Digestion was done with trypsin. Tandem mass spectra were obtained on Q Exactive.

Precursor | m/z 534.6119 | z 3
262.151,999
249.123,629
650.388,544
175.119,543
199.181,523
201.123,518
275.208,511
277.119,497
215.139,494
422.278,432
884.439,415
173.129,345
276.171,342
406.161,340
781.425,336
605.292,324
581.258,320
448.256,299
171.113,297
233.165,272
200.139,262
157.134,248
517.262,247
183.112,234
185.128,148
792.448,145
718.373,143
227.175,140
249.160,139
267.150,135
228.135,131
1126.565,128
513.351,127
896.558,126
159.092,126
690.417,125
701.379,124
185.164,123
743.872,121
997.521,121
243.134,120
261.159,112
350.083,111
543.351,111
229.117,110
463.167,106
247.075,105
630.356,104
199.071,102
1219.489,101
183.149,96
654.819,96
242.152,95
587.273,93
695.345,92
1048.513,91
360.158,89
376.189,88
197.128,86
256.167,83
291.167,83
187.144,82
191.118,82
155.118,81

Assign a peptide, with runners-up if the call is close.
  AKFEELCMDLFKK (firm, 99%)

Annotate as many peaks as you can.
y5	650.388
y2	275.208
y3	422.278
y7	884.439
int(FEE)	406.161
y6	781.425
b5	605.292
b2	200.139
b2-NH3	183.112
b6	718.373
y9	1126.565
y8	997.521
int(CMD)	350.083
int(LCMD)	463.167
int(MDL)	360.158
int(DLF)	376.189

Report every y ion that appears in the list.
y2, y3, y5, y6, y7, y8 and y9.

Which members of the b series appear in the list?
b2, b5 and b6.

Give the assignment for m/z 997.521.
Identity of m/z 997.521: y8 - the last 8 residues (LCMDLFKK), charge 1+.